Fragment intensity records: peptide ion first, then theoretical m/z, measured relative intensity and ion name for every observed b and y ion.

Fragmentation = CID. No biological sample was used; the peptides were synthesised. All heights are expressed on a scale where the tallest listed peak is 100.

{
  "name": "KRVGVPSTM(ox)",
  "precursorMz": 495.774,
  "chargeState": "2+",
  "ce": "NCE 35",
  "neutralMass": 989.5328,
  "moz": [166.053,267.101,285.203,319.211,354.133,384.272,413.251,441.293,451.186,540.362,550.254,637.414,706.344,724.446,825.494,862.445],
  "rel": [9,13,4,2,3,2,12,3,82,100,2,6,11,6,9,4],
  "label": ["y_1","y_2","b_2","b_6 2+","y_3","b_3","b_8 2+","b_4","y_4","b_5","y_5","b_6","y_7","b_7","b_8","y_8"]
}

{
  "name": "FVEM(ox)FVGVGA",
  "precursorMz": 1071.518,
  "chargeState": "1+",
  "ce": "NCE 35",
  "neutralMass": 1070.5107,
  "moz": [523.222,670.291,696.339,769.359,825.381,826.380,925.449,982.470],
  "rel": [2,3,1,20,1,14,100,16],
  "label": ["b_4","b_5","y_7","b_6","y_8","b_7","b_8","b_9"]
}

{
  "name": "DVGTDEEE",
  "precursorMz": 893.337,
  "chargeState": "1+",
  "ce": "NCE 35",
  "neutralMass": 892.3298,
  "moz": [373.172,488.199,521.173,617.241,622.220,679.242,746.284,778.310],
  "rel": [2,7,5,31,3,47,100,3],
  "label": ["b_4","b_5","y_4","b_6","y_5","y_6","b_7","y_7"]
}

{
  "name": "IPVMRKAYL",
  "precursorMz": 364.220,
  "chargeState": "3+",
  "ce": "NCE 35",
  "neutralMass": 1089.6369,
  "moz": [441.253,480.278,489.284],
  "rel": [10,4,100],
  "label": ["b_4","b_8 2+","y_8 2+"]
}

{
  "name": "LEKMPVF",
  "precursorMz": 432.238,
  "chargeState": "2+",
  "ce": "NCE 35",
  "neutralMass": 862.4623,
  "moz": [166.086,243.134,265.155,300.165,349.699,362.207,371.229,493.248,502.269,599.322,621.343,698.391,750.385],
  "rel": [55,31,2,4,23,11,4,6,11,5,77,100,16],
  "label": ["y_1","b_2","y_2","b_5 2+","b_6 2+","y_3","b_3","y_4","b_4","b_5","y_5","b_6","y_6"]
}

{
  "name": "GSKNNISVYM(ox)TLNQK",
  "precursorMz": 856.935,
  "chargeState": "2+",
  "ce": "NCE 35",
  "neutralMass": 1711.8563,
  "moz": [275.171,387.199,389.214,457.226,501.242,502.298,506.760,550.276,555.766,603.346,614.326,662.832,701.358,719.853,720.861,750.381,783.883,784.909,800.426,828.425,913.445,963.489,1012.513,1099.545,1110.525,1211.573,1212.629,1324.657,1326.672,1438.699,1440.715,1566.758],
  "rel": [3,6,10,1,4,4,3,3,3,12,36,4,7,3,1,23,13,19,32,46,62,13,14,100,3,1,13,7,9,4,16,1],
  "label": ["y_2","b_4","y_3","y_7 2+","b_5","y_4","y_8 2+","y_9 2+","b_10 2+","y_5","b_6","b_12 2+","b_7","b_13 2+","y_12 2+","y_6","b_14 2+","y_13 2+","b_8","y_14 2+","y_7","b_9","y_8","y_9","b_10","b_11","y_10","b_12","y_11","b_13","y_12","b_14"]
}

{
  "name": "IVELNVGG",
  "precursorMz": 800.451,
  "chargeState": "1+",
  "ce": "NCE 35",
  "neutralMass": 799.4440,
  "moz": [342.202,346.172,455.286,459.256,569.329,588.299,668.398,725.419],
  "rel": [4,2,5,4,22,6,100,15],
  "label": ["b_3","y_4","b_4","y_5","b_5","y_6","b_6","b_7"]
}

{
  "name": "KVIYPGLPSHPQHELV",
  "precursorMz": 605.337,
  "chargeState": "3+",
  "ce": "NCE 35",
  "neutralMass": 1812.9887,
  "moz": [228.171,231.170,313.169,329.700,341.255,430.225,473.741,478.284,497.272,504.318,522.267,546.814,578.809,595.340,655.846,658.392,659.369,722.383,727.899,737.378,771.476,792.420,793.920,843.454,848.962,955.561,1043.527,1092.620],
  "rel": [4,8,6,4,4,4,4,2,8,14,34,38,14,2,78,6,8,22,28,36,16,74,40,92,100,2,12,2],
  "label": ["b_2","y_2","y_5 2+","b_6 2+","b_3","y_7 2+","y_8 2+","b_9 2+","y_4","b_4","y_9 2+","b_10 2+","y_10 2+","b_11 2+","y_12 2+","b_6","b_12 2+","y_6","b_13 2+","y_13 2+","b_7","b_14 2+","y_14 2+","y_15 2+","b_15 2+","b_9","y_9","b_10"]
}

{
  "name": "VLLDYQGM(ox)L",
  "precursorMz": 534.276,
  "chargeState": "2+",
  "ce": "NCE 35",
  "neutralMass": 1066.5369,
  "moz": [213.160,279.137,326.244,336.159,441.271,464.217,604.334,627.281,732.393,742.308,789.414,855.392,936.450],
  "rel": [27,9,18,64,55,64,55,45,100,36,18,27,91],
  "label": ["b_2","y_2","b_3","y_3","b_4","y_4","b_5","y_5","b_6","y_6","b_7","y_7","b_8"]
}